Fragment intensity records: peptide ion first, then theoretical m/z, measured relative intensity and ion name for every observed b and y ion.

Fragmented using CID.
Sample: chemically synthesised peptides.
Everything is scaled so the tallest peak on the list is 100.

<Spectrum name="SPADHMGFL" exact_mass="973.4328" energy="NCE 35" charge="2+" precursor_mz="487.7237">
<mz>185.092 256.129 279.170 320.131 336.192 348.642 360.163 371.156 395.681 422.176 444.208 467.232 508.215 604.291 639.255 696.277 719.318 790.355 843.345 887.408</mz>
<ab>12 7 23 1 9 3 2 8 10 70 100 16 13 6 16 29 17 47 80 2</ab>
<ion>"b2" "b3" "y2" "b6(2+)" "y3" "b7(2+)" "y6(2+)" "b4" "y7(2+)" "b8(2+)" "y8(2+)" "y4" "b5" "y5" "b6" "b7" "y6" "y7" "b8" "y8"</ion>
</Spectrum>

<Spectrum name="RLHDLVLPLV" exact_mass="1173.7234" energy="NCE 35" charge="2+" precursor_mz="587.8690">
<mz>231.170 270.192 318.185 328.223 367.719 407.251 424.261 441.307 453.276 472.787 509.818 522.278 529.329 540.376 635.362 653.460 734.431 768.487 847.515 905.545 944.568 1057.652</mz>
<ab>3 1 1 51 2 1 11 17 1 28 1 4 42 1 3 1 23 1 100 1 1 1</ab>
<ion>"y2" "b2" "b5(2+)" "y3" "b6(2+)" "b3" "b7(2+)" "y4" "y8(2+)" "b8(2+)" "y9(2+)" "b4" "b9(2+)" "y5" "b5" "y6" "b6" "y7" "b7" "y8" "b8" "b9"</ion>
</Spectrum>

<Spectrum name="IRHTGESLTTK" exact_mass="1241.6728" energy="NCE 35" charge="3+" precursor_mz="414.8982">
<mz>147.113 175.108 204.129 231.650 248.160 254.653 270.192 275.166 283.164 339.687 347.685 349.208 368.198 391.201 407.251 447.743 462.292 487.251 508.299 548.791 549.324 565.302 565.320 678.367 694.363 735.388 781.395 836.436 894.479 995.527</mz>
<ab>13 4 8 14 11 32 27 7 17 3 100 35 3 41 64 19 20 27 14 22 90 46 46 33 8 43 3 8 2 1</ab>
<ion>"y1" "y3(2+)" "b3(2+)" "y4(2+)" "y2" "b4(2+)" "b2" "y5(2+)" "b5(2+)" "y6(2+)" "b6(2+)" "y3" "y7(2+)" "b7(2+)" "b3" "b8(2+)" "y4" "y9(2+)" "b4" "b10(2+)" "y5" "y10(2+)" "b5" "y6" "b6" "y7" "b7" "y8" "b8" "b9"</ion>
</Spectrum>

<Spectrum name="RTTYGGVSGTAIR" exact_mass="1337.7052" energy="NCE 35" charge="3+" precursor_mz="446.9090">
<mz>175.119 180.106 180.124 230.648 258.156 259.158 288.203 290.148 302.674 318.659 352.208 359.204 359.240 368.193 380.719 409.230 411.709 460.288 490.743 490.762 517.309 522.267 526.262 541.285 579.289 582.804 604.341 636.310 735.378 822.410 879.432 1051.517</mz>
<ab>1 1 1 1 1 1 6 1 23 4 3 16 16 100 1 2 77 10 13 13 36 2 10 1 3 6 34 36 41 2 1 1</ab>
<ion>"y1" "b3(2+)" "y3(2+)" "y4(2+)" "b2" "y5(2+)" "y2" "b5(2+)" "y6(2+)" "b6(2+)" "y7(2+)" "b3" "y3" "b7(2+)" "y8(2+)" "y9(2+)" "b8(2+)" "y4" "b10(2+)" "y10(2+)" "y5" "b4" "b11(2+)" "y11(2+)" "b5" "b12(2+)" "y6" "b6" "b7" "b8" "b9" "b11"</ion>
</Spectrum>

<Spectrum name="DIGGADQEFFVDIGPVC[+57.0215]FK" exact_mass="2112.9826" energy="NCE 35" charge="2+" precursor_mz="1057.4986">
<mz>294.181 343.161 414.198 454.212 529.225 553.280 591.305 650.333 657.284 707.354 729.360 786.326 793.390 820.439 886.422 933.395 935.466 943.443 999.985 1034.534 1080.463 1179.532 1181.602 1294.559 1328.671 1407.643 1457.713 1464.664 1561.717 1585.772 1660.785 1700.799 1771.836 1820.816 1828.857 1885.879 1967.884</mz>
<ab>1 1 3 11 3 4 1 22 5 100 4 12 4 35 10 24 84 30 21 62 15 47 51 22 31 45 14 17 2 5 5 4 2 3 1 1 2</ab>
<ion>"y2" "b4" "b5" "y3" "b6" "y4" "y10(2+)" "y5" "b7" "y6" "y12(2+)" "b8" "y13(2+)" "y7" "y15(2+)" "b9" "y8" "y17(2+)" "y18(2+)" "y9" "b10" "b11" "y10" "b12" "y11" "b13" "y12" "b14" "b15" "y13" "b16" "y14" "y15" "b17" "y16" "y17" "b18"</ion>
</Spectrum>

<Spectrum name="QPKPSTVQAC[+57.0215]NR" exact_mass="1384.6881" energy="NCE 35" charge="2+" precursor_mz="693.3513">
<mz>226.119 289.162 320.177 354.214 374.182 424.706 449.193 468.222 469.259 516.748 520.230 580.796 606.296 629.322 639.346 648.288 738.414 747.357 848.404 935.436 937.510 1032.489 1160.584 1211.584</mz>
<ab>1 1 1 1 1 1 1 1 1 3 3 100 1 23 4 8 1 2 1 2 1 18 5 2</ab>
<ion>"b2" "y2" "b6(2+)" "b3" "y6(2+)" "y7(2+)" "y3" "y8(2+)" "b9(2+)" "y9(2+)" "y4" "y10(2+)" "b11(2+)" "y11(2+)" "b6" "y5" "b7" "y6" "y7" "y8" "b9" "y9" "y10" "b11"</ion>
</Spectrum>

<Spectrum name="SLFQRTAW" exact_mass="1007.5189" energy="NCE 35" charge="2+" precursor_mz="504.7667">
<mz>201.123 205.097 267.145 276.134 316.679 331.174 348.192 367.203 377.182 402.722 404.709 461.251 476.250 533.283 632.352 661.342 733.399 804.436 808.410 921.494</mz>
<ab>19 43 1 13 1 1 9 1 4 5 100 2 5 18 10 28 12 100 61 1</ab>
<ion>"b2" "y1" "y4(2+)" "y2" "b5(2+)" "y5(2+)" "b3" "b6(2+)" "y3" "b7(2+)" "y6(2+)" "y7(2+)" "b4" "y4" "b5" "y5" "b6" "b7" "y6" "y7"</ion>
</Spectrum>

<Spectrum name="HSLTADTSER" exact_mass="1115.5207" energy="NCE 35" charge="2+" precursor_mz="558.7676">
<mz>175.119 225.098 255.637 304.138 304.162 313.151 338.182 339.656 363.674 390.180 391.194 407.190 439.230 471.712 490.238 492.241 510.267 607.268 625.294 678.305 726.342 779.353 813.374 892.437 942.416 979.469</mz>
<ab>4 47 1 1 1 1 9 1 1 1 3 1 5 1 1 74 4 33 36 26 2 64 1 100 5 69</ab>
<ion>"y1" "b2" "b5(2+)" "y5(2+)" "y2" "b6(2+)" "b3" "y6(2+)" "b7(2+)" "y7(2+)" "y3" "b8(2+)" "b4" "b9(2+)" "y9(2+)" "y4" "b5" "y5" "b6" "y6" "b7" "y7" "b8" "y8" "b9" "y9"</ion>
</Spectrum>

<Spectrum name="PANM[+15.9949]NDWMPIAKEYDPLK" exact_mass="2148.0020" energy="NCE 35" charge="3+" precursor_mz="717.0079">
<mz>260.197 283.140 318.174 357.250 430.175 446.742 472.277 482.261 538.803 544.218 587.329 635.340 652.850 659.245 745.889 757.842 764.383 803.403 839.374 845.325 860.424 892.477 896.887 933.942 945.413 963.515 976.365 990.963 1001.956 1026.482 1073.418 1076.599 1173.651 1186.502 1257.539 1304.692 1385.634 1490.771 1514.677 1792.767</mz>
<ab>3 2 1 46 3 1 3 2 2 2 27 6 6 14 16 2 10 5 3 12 6 8 100 1 2 8 18 20 8 3 1 3 12 3 2 1 1 1 1 1</ab>
<ion>"y2" "b3" "y5(2+)" "y3" "b4" "y7(2+)" "y4" "y8(2+)" "y9(2+)" "b5" "y10(2+)" "y5" "y11(2+)" "b6" "y12(2+)" "b13(2+)" "y6" "y13(2+)" "b14(2+)" "b7" "y14(2+)" "y7" "b15(2+)" "y15(2+)" "b16(2+)" "y8" "b8" "y16(2+)" "b17(2+)" "y17(2+)" "b9" "y9" "y10" "b10" "b11" "y11" "b12" "y12" "b13" "b15"</ion>
</Spectrum>

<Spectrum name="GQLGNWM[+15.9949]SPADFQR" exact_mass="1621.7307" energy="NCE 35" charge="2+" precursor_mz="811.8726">
<mz>299.171 303.178 356.193 450.246 470.236 484.219 565.273 577.258 634.280 636.310 656.315 662.791 719.333 733.363 783.362 803.350 820.395 890.383 967.430 987.435 1058.472 1153.510 1173.499 1267.552 1320.568 1324.574 1437.658 1448.626</mz>
<ab>5 9 2 43 4 1 23 5 4 6 10 7 100 97 4 43 83 13 70 1 6 43 24 16 5 35 7 10</ab>
<ion>"b3" "y2" "b4" "y3" "b5" "y8(2+)" "y4" "y9(2+)" "y10(2+)" "y5" "b6" "y11(2+)" "y12(2+)" "y6" "y13(2+)" "b7" "y7" "b8" "y8" "b9" "b10" "y9" "b11" "y10" "b12" "y11" "y12" "b13"</ion>
</Spectrum>

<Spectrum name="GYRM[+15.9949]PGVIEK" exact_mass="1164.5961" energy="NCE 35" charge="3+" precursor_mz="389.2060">
<mz>138.581 147.113 189.100 195.123 221.092 244.658 262.618 273.168 276.155 311.144 321.695 339.655 377.193 389.189 389.239 395.212 445.731 473.263 488.308 510.253 524.229 545.329 554.795 621.281 642.382 678.303 777.371 789.417 890.455</mz>
<ab>1 19 2 5 5 3 21 1 14 10 19 100 16 1 1 1 10 61 69 11 19 14 3 1 20 7 4 1 1</ab>
<ion>"y2(2+)" "y1" "b3(2+)" "y3(2+)" "b2" "y4(2+)" "b4(2+)" "y5(2+)" "y2" "b5(2+)" "y6(2+)" "b6(2+)" "b3" "b7(2+)" "y3" "y7(2+)" "b8(2+)" "y8(2+)" "y4" "b9(2+)" "b4" "y5" "y9(2+)" "b5" "y6" "b6" "b7" "y7" "b8"</ion>
</Spectrum>

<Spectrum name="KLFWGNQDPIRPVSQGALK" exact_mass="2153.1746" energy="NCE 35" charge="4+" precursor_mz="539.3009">
<mz>166.121 194.631 195.131 242.186 258.661 260.197 288.171 302.177 319.194 331.234 373.703 388.255 389.240 389.255 427.582 437.732 470.268 478.288 484.930 495.246 508.283 516.314 527.290 534.830 546.963 575.334 583.356 589.316 589.649 600.314 603.346 608.657 632.336 632.355 640.870 676.034 678.365 702.414 704.899 726.891 746.398 776.425 790.431 799.467 819.941 874.457 883.471 883.970 948.000 955.568 989.484 1013.547</mz>
<ab>1 1 1 2 1 1 1 1 1 1 1 1 34 34 4 9 5 3 1 36 3 2 5 1 1 6 100 4 4 1 1 1 4 4 25 1 1 1 3 1 2 1 1 1 1 1 1 1 1 1 3 1</ab>
<ion>"y3(2+)" "y4(2+)" "b3(2+)" "b2" "y5(2+)" "y2" "b4(2+)" "y6(2+)" "y9(3+)" "y3" "b6(2+)" "y4" "y11(3+)" "b3" "y12(3+)" "b7(2+)" "y13(3+)" "y9(2+)" "b12(3+)" "b8(2+)" "y14(3+)" "y5" "y15(3+)" "y10(2+)" "b14(3+)" "b4" "y11(2+)" "y16(3+)" "b15(3+)" "b10(2+)" "y6" "b16(3+)" "b17(3+)" "b5" "y12(2+)" "y18(3+)" "b11(2+)" "y7" "y13(2+)" "b12(2+)" "b6" "b13(2+)" "y15(2+)" "y8" "b14(2+)" "b7" "y16(2+)" "b15(2+)" "b17(2+)" "y9" "b8" "y18(2+)"</ion>
</Spectrum>

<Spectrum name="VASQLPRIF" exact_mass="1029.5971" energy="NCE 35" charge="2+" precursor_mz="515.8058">
<mz>166.086 171.113 258.145 266.666 279.170 323.208 376.724 386.203 387.237 430.753 433.266 435.271 466.272 499.287 532.324 596.340 645.408 752.441 773.467 860.499 865.525 931.536</mz>
<ab>2 5 3 1 3 1 2 6 2 43 16 4 3 43 100 2 29 5 8 21 5 3</ab>
<ion>"y1" "b2" "b3" "y4(2+)" "y2" "y5(2+)" "b7(2+)" "b4" "y6(2+)" "y7(2+)" "b8(2+)" "y3" "y8(2+)" "b5" "y4" "b6" "y5" "b7" "y6" "y7" "b8" "y8"</ion>
</Spectrum>